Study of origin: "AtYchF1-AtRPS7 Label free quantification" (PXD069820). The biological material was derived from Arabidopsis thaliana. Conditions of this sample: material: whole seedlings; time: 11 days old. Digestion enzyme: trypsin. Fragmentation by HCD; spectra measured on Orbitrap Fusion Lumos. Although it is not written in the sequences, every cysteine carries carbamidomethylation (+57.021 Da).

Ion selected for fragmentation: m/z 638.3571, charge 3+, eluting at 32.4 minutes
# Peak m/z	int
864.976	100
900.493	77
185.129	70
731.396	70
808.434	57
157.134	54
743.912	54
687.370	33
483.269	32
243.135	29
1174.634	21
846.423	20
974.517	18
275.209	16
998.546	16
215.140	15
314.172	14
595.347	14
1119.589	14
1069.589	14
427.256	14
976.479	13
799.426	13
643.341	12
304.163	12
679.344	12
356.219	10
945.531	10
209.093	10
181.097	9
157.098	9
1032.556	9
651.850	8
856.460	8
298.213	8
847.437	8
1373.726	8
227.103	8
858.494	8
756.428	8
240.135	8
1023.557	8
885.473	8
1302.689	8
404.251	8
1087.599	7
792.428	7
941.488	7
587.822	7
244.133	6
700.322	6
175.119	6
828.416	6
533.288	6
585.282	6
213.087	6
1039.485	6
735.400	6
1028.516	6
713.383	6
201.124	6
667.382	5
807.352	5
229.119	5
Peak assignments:
y2 +KK: 275.21
y3 +E: 404.25
y6 +PTE: 731.40
y7 +D: 846.42
y8 +K: 974.52
y9 +L: 1087.60
y10 +S: 1174.63
y10^2: 587.82
y11 +Q: 1302.69
y11^2: 651.85
y12 +A: 1373.73
y12^2: 687.37
y13^2 +L: 743.91
y14^2 +E: 808.43
y15^2 +L: 864.98
y16^2 +A: 900.49
b2 +IA: 185.13
b3 +L: 298.21
b4 +E: 427.26
y6-H2O: 713.38
y7-H2O: 828.42
y9-H2O: 1069.59
y11-NH3^2: 643.34
y13-NH3^2: 735.40
y14-H2O^2: 799.43
y15-NH3^2: 856.46
a2: 157.13
int. SL: 201.12
int. DP: 213.09
int. LE-CO: 215.14
int. LE: 243.14
int. ALE: 314.17
int. LEL: 356.22
Candidate sequences:
* IALELAQSLKDPTEEKK: 99%
Formula: C84H145N21O29
Monoisotopic mass: 1912.0517 Da
Precursor error: -1.2 ppm
Backbone bonds with an ion: 13 of 16
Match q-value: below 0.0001
Protein: Protein FLUORESCENT IN BLUE LIGHT, chloroplastic (FLU, Q940U6)
Protein positions: 228-244
Taxon: Arabidopsis thaliana
Order taken from the database: P12-E14